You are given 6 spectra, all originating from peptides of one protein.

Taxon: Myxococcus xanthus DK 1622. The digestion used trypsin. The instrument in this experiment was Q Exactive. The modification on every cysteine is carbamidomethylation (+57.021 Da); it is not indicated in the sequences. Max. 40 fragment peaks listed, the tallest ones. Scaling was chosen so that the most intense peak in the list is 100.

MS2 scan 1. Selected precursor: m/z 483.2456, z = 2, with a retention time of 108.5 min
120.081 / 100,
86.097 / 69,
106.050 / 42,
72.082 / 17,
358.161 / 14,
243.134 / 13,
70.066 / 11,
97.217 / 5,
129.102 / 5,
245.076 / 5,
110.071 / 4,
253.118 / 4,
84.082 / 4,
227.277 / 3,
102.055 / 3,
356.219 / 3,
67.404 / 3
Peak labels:
106.050: y1
253.118: y2
245.076: b2
358.161: b3
102.055: a1
243.134: internal LE
356.219: internal LLE
86.097: Imm-L/I
120.081: Imm-F
Likeliest peptide: EDLLELFS
Confidence in the match: secure

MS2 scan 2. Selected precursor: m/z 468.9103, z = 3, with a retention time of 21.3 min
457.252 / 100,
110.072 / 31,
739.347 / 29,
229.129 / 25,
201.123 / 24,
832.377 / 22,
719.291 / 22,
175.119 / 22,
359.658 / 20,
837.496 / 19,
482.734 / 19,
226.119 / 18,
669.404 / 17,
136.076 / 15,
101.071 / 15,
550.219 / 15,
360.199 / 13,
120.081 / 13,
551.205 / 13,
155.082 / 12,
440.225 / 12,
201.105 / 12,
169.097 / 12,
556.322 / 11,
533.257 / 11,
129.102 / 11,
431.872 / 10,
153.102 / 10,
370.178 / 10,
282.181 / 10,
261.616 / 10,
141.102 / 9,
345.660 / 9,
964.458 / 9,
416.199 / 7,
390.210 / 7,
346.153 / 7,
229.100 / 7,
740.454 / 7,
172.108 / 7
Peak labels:
175.119: y1
360.199: y3
457.252: y4
229.129: y4^2
556.322: y5
669.404: y6
837.496: y8
440.225: y4-NH3
550.219: b5-H2O
551.205: b5-NH3
719.291: b7-NH3
359.658: b7-H2O^2
832.377: b8-NH3
416.199: b8-H2O^2
101.071: a1
172.108: a2
141.102: internal PA-CO
155.082: internal PG
169.097: internal PA
282.181: internal PAL
110.072: Imm-H
Likeliest peptide: QAACHPALVPGQR
Confidence in the match: secure

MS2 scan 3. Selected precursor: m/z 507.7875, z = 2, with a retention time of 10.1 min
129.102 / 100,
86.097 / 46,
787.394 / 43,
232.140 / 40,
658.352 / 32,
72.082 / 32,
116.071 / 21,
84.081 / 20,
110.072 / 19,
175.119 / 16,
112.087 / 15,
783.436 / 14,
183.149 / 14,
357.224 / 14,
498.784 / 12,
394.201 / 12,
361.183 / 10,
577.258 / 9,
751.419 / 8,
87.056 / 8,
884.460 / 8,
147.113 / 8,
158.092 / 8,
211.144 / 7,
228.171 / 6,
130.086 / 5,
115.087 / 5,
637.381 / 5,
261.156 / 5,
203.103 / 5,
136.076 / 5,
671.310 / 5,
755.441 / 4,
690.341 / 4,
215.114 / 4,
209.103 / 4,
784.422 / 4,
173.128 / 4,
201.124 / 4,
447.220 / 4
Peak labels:
175.119: y1
232.140: y2
361.183: y3
658.352: y6
201.124: b2
357.224: b3
783.436: b7
158.092: y1-NH3
215.114: y2-NH3
884.460: y8-NH3
173.128: a2
755.441: a7
498.784: precursor-H2O^2
86.097: Imm-L/I
112.087: Imm-R-NH3
Likeliest peptide: ISRPISEGR
Confidence in the match: secure

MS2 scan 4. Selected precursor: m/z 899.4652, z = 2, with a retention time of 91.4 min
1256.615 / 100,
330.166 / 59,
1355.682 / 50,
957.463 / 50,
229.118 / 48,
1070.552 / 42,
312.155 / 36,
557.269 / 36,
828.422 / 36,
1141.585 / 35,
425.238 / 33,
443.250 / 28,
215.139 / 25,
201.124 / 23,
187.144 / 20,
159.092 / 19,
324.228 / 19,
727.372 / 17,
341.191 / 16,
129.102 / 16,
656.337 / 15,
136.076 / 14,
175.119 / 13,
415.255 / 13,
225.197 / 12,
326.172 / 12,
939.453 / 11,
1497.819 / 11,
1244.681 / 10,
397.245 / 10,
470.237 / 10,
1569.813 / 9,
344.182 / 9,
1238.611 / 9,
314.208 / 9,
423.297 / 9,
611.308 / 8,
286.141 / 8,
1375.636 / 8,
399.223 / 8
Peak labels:
341.191: y3
470.237: y4
557.269: y5
656.337: y6
727.372: y7
828.422: y8
957.463: y9
1070.552: y10
1141.585: y11
1256.615: y12
1355.682: y13
1569.813: y15
229.118: b2
330.166: b3
443.250: b4
129.102: y1-H2O
939.453: y9-H2O
1238.611: y12-H2O
312.155: b3-H2O
425.238: b4-H2O
201.124: a2
415.255: a4
187.144: internal TL-CO
215.139: internal TL
286.141: internal VDA
314.208: internal TLV
326.172: internal ETL-H2O
344.182: internal ETL
399.223: internal LVDA
Likeliest peptide: VETLVDALETAVSEGHK
Confidence in the match: secure

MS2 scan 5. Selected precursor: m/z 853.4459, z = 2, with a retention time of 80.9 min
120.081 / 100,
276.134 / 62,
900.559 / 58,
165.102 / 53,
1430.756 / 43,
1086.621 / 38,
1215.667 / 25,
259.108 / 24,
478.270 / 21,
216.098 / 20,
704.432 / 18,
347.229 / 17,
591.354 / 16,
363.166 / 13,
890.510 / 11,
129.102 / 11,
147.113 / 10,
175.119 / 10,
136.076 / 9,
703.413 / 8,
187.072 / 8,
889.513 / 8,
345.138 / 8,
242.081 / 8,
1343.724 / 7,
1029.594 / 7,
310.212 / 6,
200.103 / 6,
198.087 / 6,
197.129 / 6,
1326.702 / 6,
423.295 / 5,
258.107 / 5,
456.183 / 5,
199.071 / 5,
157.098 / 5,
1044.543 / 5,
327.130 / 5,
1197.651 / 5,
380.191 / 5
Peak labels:
147.113: y1
347.229: y3
478.270: y4
591.354: y5
704.432: y6
900.559: y8
1029.594: y9
1086.621: y10
1215.667: y11
1343.724: y12
1430.756: y13
276.134: b2
363.166: b3
129.102: y1-H2O
1197.651: y11-H2O
1326.702: y12-NH3
259.108: b2-NH3
187.072: internal EG
197.129: internal PV
198.087: internal QS-H2O
216.098: internal QS
258.107: internal QE
310.212: internal PVL
327.130: internal SQE-H2O
345.138: internal SQE
423.295: internal PVLL
120.081: Imm-F
Likeliest peptide: FQSQEGEPVLLMSLK
Confidence in the match: secure

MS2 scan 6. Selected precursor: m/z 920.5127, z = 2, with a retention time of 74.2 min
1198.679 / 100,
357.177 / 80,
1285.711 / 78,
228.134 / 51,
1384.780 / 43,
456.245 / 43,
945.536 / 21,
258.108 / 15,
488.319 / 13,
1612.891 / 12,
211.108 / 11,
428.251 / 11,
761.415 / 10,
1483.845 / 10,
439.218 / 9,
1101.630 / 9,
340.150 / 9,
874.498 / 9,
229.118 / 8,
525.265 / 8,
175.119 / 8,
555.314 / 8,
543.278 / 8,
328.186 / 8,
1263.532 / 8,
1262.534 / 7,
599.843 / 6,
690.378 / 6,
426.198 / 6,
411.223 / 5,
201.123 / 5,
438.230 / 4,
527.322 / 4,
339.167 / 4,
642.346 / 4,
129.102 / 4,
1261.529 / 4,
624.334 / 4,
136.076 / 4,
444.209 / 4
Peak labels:
175.119: y1
488.319: y4
690.378: y6
761.415: y7
874.498: y8
945.536: y9
1101.630: y11
1198.679: y12
599.843: y12^2
1285.711: y13
1384.780: y14
1483.845: y15
1612.891: y16
228.134: b2
357.177: b3
456.245: b4
555.314: b5
642.346: b6
211.108: b2-NH3
339.167: b3-H2O
340.150: b3-NH3
438.230: b4-H2O
439.218: b4-NH3
624.334: b6-H2O
428.251: a4
527.322: a5
201.123: internal EV-CO
229.118: internal EV
258.108: internal QE
328.186: internal EVV
Likeliest peptide: VQEVVSPGVALASDTLVR
Confidence in the match: secure

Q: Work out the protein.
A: SNF2/helicase domain protein (MXAN_2859, Q1D8F3).

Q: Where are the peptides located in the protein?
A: VQEVVSPGVALASDTLVR (247-264), ISRPISEGR (732-740), QAACHPALVPGQR (820-832), VETLVDALETAVSEGHK (839-855), FQSQEGEPVLLMSLK (897-911), EDLLELFS (995-1002).

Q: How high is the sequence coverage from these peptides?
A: 8% coverage, from 80 of 1002 residues.